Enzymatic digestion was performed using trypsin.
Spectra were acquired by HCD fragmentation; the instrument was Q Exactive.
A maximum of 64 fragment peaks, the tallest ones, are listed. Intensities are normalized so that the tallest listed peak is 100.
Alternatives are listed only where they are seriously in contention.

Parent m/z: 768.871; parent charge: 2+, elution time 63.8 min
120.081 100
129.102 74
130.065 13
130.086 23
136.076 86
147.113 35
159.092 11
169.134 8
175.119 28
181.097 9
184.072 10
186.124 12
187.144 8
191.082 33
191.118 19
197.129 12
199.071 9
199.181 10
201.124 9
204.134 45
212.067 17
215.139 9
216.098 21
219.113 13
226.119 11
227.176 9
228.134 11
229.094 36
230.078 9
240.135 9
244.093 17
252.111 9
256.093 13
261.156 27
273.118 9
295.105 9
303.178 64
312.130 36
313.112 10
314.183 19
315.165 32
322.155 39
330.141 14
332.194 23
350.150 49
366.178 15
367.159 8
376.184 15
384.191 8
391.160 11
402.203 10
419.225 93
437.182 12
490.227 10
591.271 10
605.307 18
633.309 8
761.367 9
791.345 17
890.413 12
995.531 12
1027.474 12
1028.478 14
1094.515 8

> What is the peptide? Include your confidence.
- NNTIFDQLTNDNK | 99%

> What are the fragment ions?
mz,ion
120.081,F immonium
129.102,y1-18
312.130,b3-18
229.094,b2
147.113,y1
261.156,y2
130.086,y1-17
212.067,b2-17
376.184,y3
330.141,b3
391.160,internal-FDQ
591.271,y5
490.227,y4
313.112,b3-17
1094.515,y9